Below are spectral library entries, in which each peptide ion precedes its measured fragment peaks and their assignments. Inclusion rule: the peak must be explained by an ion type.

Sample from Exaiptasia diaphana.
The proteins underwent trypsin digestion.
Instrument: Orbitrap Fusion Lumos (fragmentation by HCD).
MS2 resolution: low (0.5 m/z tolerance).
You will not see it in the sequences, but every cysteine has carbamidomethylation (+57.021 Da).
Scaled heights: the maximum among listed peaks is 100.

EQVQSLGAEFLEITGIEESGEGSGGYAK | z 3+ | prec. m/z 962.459
120.07 ... 57 (imm(F))
129.12 ... 32 (y1-18)
136.08 ... 26 (imm(Y))
240.18 ... 37 (b2-18)
243.17 ... 30 (b4^2)
258.13 ... 54 (b2)
339.19 ... 37 (b3-18)
357.21 ... 30 (b3)
495.31 ... 34 (y5)
582.31 ... 32 (y6)
639.39 ... 61 (y7)
685.37 ... 32 (b6)
768.37 ... 35 (y8)
785.44 ... 29 (a8)
825.41 ... 93 (y9)
826.50 ... 32 (y9 isotope)
912.41 ... 74 (y10)
913.50 ... 53 (y10 isotope)
924.48 ... 26 (b9-18)
942.54 ... 56 (b9)
943.53 ... 28 (b9 isotope)
1041.57 ... 75 (y11)
1042.56 ... 43 (y11 isotope)
1071.53 ... 29 (b10-18)
1089.58 ... 43 (b10)
1090.59 ... 33 (b10 isotope)
1152.53 ... 31 (b22^2 or y12-18)
1170.53 ... 100 (y12)
1171.52 ... 62 (y12 isotope)
1340.71 ... 51 (y14)
1341.62 ... 39 (y14 isotope)
1441.68 ... 25 (y15)
Confidence: 99%

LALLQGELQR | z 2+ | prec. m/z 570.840
157.14 ... 27 (a2 or y1-18)
175.14 ... 36 (y1)
185.16 ... 69 (b2)
298.20 ... 60 (b3)
383.27 ... 12 (a4)
398.36 ... 13 (y3-18)
411.28 ... 12 (b4)
422.40 ... 12 (y7^2)
545.38 ... 13 (y4)
602.35 ... 98 (y5)
603.44 ... 23 (y5 isotope)
713.39 ... 24 (y6-17)
730.42 ... 100 (y6)
731.45 ... 47 (y6 isotope)
843.54 ... 63 (y7)
844.50 ... 30 (y7 isotope)
956.56 ... 33 (y8)
1027.67 ... 17 (y9)
Confidence: 99%

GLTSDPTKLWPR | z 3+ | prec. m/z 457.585
143.16 ... 100 (a2)
159.14 ... 49 (imm(W))
171.09 ... 34 (b2)
175.17 ... 53 (y1)
244.18 ... 46 (a3)
272.21 ... 33 (y2 or b3)
440.30 ... 61 (y3-18)
449.49 ... 78 (y7^2)
571.36 ... 34 (y4)
600.65 ... 41 (y10^2)
800.43 ... 54 (b8 or y6)
897.55 ... 25 (y7)
Confidence: 99%